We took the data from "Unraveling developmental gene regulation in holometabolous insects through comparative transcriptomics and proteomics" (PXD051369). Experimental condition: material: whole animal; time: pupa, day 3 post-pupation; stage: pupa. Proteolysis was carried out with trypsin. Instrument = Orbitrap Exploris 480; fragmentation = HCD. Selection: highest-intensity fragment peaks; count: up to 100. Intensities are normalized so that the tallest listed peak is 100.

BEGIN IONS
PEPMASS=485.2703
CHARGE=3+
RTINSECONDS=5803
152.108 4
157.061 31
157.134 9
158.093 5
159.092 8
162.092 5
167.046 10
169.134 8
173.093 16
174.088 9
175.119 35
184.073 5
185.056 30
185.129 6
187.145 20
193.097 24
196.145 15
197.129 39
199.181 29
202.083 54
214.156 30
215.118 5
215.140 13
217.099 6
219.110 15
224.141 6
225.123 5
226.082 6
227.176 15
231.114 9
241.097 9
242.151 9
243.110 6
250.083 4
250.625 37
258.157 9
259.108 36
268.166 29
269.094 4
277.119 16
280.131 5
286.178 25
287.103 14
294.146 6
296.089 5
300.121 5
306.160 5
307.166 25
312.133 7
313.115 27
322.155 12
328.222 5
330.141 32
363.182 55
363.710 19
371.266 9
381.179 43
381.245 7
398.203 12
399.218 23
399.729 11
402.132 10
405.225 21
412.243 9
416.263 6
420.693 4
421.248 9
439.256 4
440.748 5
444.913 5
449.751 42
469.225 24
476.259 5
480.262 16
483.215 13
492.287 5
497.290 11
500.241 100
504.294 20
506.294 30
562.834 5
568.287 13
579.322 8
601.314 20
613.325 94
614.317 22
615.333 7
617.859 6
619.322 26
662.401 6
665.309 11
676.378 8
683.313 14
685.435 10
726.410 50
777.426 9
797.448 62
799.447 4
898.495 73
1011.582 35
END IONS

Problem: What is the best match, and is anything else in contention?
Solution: SNQILTAIIHGMR 0.99

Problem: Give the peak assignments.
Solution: 157.13 is internal-AI-CO | 158.09 is y1-NH3 | 173.09 is internal-TA | 174.09 is a2 | 175.12 is y1 | 184.07 is b2-H2O | 185.06 is b2-NH3 | 185.13 is internal-AI | 187.15 is internal-LT-CO | 197.13 is internal-LT-H2O | 199.18 is internal-IL-CO | 202.08 is b2 | 214.16 is internal-QI-CO | 215.14 is internal-LT | 227.18 is internal-IL | 242.15 is internal-QI | 243.11 is internal-NQ | 250.63 is y4++ | 268.17 is internal-LTA-H2O | 286.18 is internal-LTA | 306.16 is y2 | 307.17 is y5++ | 312.13 is b3-H2O | 313.12 is b3-NH3 | 328.22 is internal-ILT | 330.14 is b3 | 363.18 is y3 | 363.71 is y6++ | 440.75 is y8-H2O++ | 449.75 is y8++ | 483.22 is y4-NH3 | 497.29 is y9-H2O++ | 500.24 is y4 | 506.29 is y9++ | 562.83 is y10++ | 613.33 is y5 | 617.86 is y11-H2O++ | 726.41 is y6 | 797.45 is y7 | 898.50 is y8 | 1011.58 is y9

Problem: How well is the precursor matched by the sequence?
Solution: Calc. m/z 485.2696, error +1.3 ppm.

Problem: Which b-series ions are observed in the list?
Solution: b2 and b3.